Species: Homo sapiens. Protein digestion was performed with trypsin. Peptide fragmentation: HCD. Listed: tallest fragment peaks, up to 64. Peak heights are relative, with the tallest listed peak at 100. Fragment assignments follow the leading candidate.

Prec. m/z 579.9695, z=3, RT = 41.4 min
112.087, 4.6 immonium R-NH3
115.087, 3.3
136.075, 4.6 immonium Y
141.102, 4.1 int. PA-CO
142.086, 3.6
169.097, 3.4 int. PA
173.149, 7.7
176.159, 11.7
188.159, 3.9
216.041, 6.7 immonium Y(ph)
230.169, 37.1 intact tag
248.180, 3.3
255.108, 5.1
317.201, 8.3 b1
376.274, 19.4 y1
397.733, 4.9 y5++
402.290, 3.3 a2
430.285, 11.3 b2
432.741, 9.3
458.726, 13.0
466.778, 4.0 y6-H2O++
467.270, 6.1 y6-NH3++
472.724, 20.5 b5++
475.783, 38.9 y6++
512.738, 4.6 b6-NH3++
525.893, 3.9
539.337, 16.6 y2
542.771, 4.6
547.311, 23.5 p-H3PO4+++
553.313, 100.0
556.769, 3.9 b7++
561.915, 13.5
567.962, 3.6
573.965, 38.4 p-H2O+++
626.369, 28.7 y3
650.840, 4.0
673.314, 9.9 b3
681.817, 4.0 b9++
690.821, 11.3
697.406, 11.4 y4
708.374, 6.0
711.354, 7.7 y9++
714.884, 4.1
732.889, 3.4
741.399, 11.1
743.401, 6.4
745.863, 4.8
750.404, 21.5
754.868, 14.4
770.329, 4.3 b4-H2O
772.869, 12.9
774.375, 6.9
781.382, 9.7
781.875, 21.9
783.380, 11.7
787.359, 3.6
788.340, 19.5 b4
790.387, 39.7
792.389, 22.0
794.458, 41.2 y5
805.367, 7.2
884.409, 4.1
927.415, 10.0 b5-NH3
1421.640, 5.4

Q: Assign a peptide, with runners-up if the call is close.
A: (+229.16)-SLY(+79.97)DRPASYK(+229.16) [0.99]

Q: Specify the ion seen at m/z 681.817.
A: The m/z 681.817 peak is b9++, meaning the first 9 residues (SLYDRPASY), charge 2+.

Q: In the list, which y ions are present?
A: y1, y2, y3, y4, y5, y6 and y9.

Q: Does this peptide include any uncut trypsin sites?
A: There are none.

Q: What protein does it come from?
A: Platelet-derived growth factor receptor alpha (PDGFRA, P16234), residues 760 to 769.